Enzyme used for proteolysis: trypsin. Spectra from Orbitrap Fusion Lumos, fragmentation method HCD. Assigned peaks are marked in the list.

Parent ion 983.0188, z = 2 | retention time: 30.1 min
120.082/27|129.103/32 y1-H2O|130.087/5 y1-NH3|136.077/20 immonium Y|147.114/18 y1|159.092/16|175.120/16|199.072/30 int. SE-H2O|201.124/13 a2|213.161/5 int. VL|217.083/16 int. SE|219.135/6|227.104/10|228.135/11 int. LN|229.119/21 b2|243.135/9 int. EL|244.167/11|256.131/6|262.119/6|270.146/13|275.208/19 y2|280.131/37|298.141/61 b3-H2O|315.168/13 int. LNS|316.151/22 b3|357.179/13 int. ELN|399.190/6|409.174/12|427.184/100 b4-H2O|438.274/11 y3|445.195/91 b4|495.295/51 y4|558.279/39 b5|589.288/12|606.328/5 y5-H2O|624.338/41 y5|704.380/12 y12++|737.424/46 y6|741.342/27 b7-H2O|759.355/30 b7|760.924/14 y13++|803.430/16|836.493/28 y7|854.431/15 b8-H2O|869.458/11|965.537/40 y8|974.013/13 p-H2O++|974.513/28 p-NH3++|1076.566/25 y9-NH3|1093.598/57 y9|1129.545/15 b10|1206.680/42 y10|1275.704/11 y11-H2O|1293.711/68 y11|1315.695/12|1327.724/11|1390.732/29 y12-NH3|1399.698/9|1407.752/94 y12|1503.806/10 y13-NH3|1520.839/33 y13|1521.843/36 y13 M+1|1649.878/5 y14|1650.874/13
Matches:
- [Formyl]-LSSELNSLQEVLEGYKK (confidence 90%)
Elemental formula: C86H141N21O31
Calculated monoisotopic mass: 1964.0102 Da
Intensity explained: 84%
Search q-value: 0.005
Neutral mass: 1964.023 Da
Stretches of unproven order: L1-S2